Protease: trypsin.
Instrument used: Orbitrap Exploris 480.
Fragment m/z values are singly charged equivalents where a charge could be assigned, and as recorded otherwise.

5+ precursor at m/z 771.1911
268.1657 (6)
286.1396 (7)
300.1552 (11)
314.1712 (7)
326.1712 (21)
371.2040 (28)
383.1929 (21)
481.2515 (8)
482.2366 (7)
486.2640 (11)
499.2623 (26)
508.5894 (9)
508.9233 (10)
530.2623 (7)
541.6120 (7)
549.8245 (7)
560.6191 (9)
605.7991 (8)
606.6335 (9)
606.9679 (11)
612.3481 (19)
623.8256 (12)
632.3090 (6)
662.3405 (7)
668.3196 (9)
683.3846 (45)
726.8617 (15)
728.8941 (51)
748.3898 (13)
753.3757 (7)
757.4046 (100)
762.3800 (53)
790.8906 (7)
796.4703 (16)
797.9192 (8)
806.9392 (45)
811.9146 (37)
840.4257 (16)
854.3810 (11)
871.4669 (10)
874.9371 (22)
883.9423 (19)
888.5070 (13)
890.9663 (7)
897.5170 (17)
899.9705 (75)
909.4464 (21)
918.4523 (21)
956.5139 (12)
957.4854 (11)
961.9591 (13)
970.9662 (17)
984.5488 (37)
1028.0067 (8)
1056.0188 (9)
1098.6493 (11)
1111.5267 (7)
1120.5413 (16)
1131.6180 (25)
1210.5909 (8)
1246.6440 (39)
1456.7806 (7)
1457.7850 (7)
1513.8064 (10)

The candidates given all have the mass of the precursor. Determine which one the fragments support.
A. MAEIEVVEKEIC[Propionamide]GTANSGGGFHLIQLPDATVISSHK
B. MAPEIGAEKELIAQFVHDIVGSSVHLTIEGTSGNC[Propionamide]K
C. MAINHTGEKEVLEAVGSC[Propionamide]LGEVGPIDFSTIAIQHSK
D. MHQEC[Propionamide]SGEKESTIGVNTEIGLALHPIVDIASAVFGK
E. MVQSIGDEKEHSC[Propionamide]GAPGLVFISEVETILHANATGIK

The answer is C.

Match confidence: good, 90%
What each peak is:
- y3, 371.2040
- y4, 499.2623
- y5, 612.3481
- y6, 683.3846
- y7, 796.4703
- y8, 897.5170
- y9, 984.5488
- y10, 1131.6180
- y11, 1246.6440
- y11(2+), 623.8256
- y13, 1456.7806
- y13(2+), 728.8941
- y13(3+), 486.2640
- y14, 1513.8064
- y14(2+), 757.4046
- y15(2+), 806.9392
- y16(2+), 871.4669
- y17(2+), 899.9705
- y18(2+), 956.5139
- y27(3+), 957.4854
- b6, 668.3196
- b8, 854.3810
- b10, 1111.5267
- b11, 1210.5909
- b11(2+), 605.7991
- b12(2+), 662.3405
- b13(2+), 726.8617
- b14(2+), 762.3800
- b14(3+), 508.5894
- b15(2+), 811.9146
- b15(3+), 541.6120
- b16(2+), 840.4257
- b16(3+), 560.6191
- b17(2+), 883.9423
- b18(2+), 970.9662
- b20(2+), 1056.0188
- b21(2+), 1120.5413
- y4-H2O, 481.2515
- y4-NH3, 482.2366
- y17-H2O(2+), 890.9663
- b14-H2O(2+), 753.3757
- b17-H2O(2+), 874.9371
- b18-H2O(2+), 961.9591
- int(GPI), 268.1657
- int(GEV), 286.1396
- int(EAV), 300.1552
- int(LEA), 314.1712
- int(PID), 326.1712
- int(EVGP), 383.1929
- b14(3+)+i, 508.9233
- y13+i, 1457.7850